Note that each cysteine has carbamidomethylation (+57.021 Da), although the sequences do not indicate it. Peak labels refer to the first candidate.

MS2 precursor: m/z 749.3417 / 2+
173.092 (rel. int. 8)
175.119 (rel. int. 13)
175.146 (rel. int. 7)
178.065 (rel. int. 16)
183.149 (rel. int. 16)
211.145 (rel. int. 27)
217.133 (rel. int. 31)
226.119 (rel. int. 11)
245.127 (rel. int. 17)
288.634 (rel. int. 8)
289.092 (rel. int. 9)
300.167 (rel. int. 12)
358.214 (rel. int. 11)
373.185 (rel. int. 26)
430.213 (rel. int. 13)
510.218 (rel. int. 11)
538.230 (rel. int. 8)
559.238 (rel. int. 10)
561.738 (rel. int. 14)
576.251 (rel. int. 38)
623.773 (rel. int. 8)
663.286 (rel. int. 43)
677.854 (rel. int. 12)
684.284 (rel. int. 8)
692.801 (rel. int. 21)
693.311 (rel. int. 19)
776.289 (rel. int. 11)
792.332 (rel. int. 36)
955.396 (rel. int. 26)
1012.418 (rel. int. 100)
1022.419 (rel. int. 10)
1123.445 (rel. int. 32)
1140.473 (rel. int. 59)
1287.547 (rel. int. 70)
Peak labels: y1 +R 175.119, y5 576.251, y6 +S 663.286, y7 +E 792.332, y8 +Y 955.396, y9 +G 1012.418, y10 +Q 1140.473, y11 +F 1287.547, y12^2+ +P 692.801, b2 +LP 211.145, b3 +F 358.214, y5-NH3 559.238, y10-NH3 1123.445, y10-H2O^2+ 561.738, y12-NH3^2+ 684.284, a2 183.149, int PF-CO 217.133, int PF 245.127, int PFQ 373.185, int PFQG 430.213
Leading candidate: LPFQGYESPCSGR
Assignment confidence: 99%
Molecular formula: C65H96N18O21S; Explained intensity: 80%; Backbone bonds with an ion: 9 of 12; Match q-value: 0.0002; Precursor neutral mass: 1496.669 Da

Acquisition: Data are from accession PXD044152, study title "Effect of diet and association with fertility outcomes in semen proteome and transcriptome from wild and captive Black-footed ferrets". The biological material was derived from Mustela nigripes. Semen pellets lysed in RIPA buffer with protease/phosphatase inhibitors; S-Trap tryptic digestion; C18 nanoLC (60 min) on Orbitrap Exploris 480, data-dependent top-30 HCD acquisition; label-free quantification with MSFragger/IonQuant. Recorded for this sample: material: semen (pooled by diet group); method: C18 nanoLC 60 min, Orbitrap Exploris 480, data-dependent acquisition. Digest: trypsin.